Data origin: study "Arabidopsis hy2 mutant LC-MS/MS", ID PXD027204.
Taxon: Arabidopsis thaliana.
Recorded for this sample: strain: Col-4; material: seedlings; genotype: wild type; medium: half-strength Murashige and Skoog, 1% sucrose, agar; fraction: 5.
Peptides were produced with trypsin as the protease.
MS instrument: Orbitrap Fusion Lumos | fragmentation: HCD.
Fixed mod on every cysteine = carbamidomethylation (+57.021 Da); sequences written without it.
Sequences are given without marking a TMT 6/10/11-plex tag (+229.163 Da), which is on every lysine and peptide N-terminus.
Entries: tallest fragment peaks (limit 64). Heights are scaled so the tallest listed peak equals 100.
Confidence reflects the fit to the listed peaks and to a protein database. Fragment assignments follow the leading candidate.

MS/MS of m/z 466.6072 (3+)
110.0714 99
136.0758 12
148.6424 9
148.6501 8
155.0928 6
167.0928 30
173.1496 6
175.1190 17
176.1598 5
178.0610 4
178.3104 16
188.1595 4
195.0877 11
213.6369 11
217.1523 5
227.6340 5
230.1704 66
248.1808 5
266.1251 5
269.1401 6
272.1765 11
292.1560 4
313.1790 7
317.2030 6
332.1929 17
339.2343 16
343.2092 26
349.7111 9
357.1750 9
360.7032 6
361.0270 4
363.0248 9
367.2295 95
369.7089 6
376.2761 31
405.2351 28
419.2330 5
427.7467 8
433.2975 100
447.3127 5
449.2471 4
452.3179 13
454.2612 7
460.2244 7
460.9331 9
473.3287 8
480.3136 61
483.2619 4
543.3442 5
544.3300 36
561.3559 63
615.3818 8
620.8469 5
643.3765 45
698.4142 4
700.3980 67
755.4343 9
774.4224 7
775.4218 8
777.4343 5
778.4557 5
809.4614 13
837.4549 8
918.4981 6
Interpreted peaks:
- y1, 376.28
- y2, 433.30
- y2²⁺, 217.15
- y3, 561.36
- y4, 698.41
- y4²⁺, 349.71
- y5, 755.43
- y6, 918.50
- b1, 367.23
- b2, 480.31
- b3, 643.38
- b4, 700.40
- b5, 837.45
- b5²⁺, 419.23
- b6²⁺, 483.26
- y3-H2O, 543.34
- y3-NH3, 544.33
- y5-NH3²⁺, 369.71
- a1, 339.23
- a2, 452.32
- a3, 615.38
- a5, 809.46
- precursor-NH3³⁺, 460.93
- GH-CO internal, 167.09
- GH internal, 195.09
- HQ internal, 266.13
- immonium H, 110.07
- immonium Y, 136.08
- whole tag, 230.17
Ranking: {"HIYGHQGK": "very strong, 99%"}
Modifications: only the fixed ones
Chemical formula: C58[13C]8H102N16[15N]2O15
Calculated mass: 1396.7981 Da
Precursor mass error: +1.2 ppm
Matched intensity: 74%
Cleavages seen: 7 of 7
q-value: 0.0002
Stretches of unproven order: none